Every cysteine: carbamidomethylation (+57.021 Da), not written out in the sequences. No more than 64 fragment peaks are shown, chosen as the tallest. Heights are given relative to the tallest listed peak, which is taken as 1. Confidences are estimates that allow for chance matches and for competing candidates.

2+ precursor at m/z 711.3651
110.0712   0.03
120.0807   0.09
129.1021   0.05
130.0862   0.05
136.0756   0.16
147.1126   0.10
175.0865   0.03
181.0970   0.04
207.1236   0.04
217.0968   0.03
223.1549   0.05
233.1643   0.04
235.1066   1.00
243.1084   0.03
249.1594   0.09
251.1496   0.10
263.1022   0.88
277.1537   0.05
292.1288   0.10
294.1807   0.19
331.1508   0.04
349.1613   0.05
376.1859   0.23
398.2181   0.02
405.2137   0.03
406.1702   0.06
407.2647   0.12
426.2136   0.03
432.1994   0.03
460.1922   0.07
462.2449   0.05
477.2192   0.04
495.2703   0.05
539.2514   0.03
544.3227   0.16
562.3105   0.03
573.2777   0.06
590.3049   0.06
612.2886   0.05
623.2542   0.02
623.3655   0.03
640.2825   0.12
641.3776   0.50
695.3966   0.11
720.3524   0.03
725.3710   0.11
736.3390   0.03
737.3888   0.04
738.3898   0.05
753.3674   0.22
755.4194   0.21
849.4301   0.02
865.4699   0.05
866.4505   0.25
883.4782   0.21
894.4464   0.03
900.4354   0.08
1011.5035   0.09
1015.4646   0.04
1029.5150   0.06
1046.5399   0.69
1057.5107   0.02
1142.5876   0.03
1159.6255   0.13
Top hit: DFIYQNPHIFK
Certainty: very high
Next best: -
Elemental formula: C69H96N16O17; Calculated mass: 1420.7139 Da; Precursor mass error: +1.2 ppm; Intensity explained: 78%; Bond coverage: 9 of 10
Annotated peaks:
Imm-H: 110.07
Imm-F: 120.08
y1-H2O: 129.10
y1-NH3: 130.09
Imm-Y: 136.08
y1: 147.11
internal-HI-CO: 223.15
a2: 235.11
internal-QN: 243.11
internal-HI: 251.15
b2: 263.10
y2-NH3: 277.15
internal-YQ: 292.13
y2: 294.18
internal-NPH: 349.16
b3: 376.19
internal-HIF: 398.22
internal-IYQ: 405.21
internal-YQN: 406.17
y3: 407.26
internal-NPHI: 462.24
internal-QNPH: 477.22
internal-PHIF: 495.27
b4: 539.25
y4: 544.32
y5: 641.38
y6-NH3: 738.39
y6: 755.42
y7-NH3: 866.45
y7: 883.48
b8: 1015.46
y8-NH3: 1029.52
y8: 1046.54
y9-NH3: 1142.59
y9: 1159.63

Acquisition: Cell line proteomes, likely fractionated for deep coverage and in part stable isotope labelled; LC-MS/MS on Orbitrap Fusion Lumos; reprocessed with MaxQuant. The enzyme used for digestion was trypsin. MS instrument: Orbitrap Fusion Lumos.